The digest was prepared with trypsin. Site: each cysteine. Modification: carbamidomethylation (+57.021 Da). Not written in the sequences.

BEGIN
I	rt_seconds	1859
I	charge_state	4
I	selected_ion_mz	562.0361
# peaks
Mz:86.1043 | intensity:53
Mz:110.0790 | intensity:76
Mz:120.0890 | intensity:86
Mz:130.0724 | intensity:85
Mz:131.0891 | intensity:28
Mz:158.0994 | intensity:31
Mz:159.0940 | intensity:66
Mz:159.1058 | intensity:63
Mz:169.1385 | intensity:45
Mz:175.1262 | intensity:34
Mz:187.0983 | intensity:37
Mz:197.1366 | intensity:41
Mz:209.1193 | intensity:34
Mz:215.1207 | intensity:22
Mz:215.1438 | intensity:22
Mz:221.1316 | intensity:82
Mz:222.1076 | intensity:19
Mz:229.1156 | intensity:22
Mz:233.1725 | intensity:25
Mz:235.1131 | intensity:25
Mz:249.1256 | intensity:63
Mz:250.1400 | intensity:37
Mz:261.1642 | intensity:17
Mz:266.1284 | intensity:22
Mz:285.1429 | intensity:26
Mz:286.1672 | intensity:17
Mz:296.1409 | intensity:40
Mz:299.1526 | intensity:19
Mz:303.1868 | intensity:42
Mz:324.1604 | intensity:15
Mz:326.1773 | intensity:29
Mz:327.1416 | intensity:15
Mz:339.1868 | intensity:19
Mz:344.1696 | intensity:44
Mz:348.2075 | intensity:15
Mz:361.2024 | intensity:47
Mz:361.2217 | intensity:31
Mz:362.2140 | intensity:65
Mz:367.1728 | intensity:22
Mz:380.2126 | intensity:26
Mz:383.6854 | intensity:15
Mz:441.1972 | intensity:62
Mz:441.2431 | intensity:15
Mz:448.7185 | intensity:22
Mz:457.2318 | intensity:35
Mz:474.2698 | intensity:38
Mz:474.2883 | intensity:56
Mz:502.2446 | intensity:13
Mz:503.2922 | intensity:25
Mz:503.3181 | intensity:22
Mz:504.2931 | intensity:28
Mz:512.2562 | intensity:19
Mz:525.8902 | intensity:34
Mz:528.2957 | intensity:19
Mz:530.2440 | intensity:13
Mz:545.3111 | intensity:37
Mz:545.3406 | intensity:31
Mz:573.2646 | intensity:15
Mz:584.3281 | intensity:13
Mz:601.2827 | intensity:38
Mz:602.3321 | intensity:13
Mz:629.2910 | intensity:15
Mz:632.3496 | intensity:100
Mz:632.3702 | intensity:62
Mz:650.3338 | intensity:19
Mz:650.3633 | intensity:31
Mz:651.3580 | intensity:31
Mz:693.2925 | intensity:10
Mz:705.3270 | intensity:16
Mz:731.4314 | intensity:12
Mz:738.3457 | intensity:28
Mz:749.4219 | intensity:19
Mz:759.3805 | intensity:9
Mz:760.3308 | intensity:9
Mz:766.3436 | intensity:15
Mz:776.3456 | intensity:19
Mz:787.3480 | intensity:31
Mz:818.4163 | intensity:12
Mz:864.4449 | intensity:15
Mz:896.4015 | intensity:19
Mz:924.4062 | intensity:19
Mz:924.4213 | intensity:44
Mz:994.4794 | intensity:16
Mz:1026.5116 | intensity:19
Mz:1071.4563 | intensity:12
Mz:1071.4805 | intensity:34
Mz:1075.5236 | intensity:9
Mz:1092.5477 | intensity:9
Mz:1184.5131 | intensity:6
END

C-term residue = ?
R = arginine.

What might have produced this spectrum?
  TGHAYAWHFLVSGWSALWR, probability 99%

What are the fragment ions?
y2 at 361.2024; y3 at 474.2883; y4 at 545.3111; y5 at 632.3496; y6 at 818.4163; b3 at 296.1409; b4 at 367.1728; b5 at 530.2440; b6 at 601.2827; b7 at 787.3480; b8 at 924.4062; b9 at 1071.4805; y2-NH3 at 344.1696; y4-NH3 at 528.2957; b13-H2O^2 at 705.3270; a5 at 502.2446; imm W at 159.0940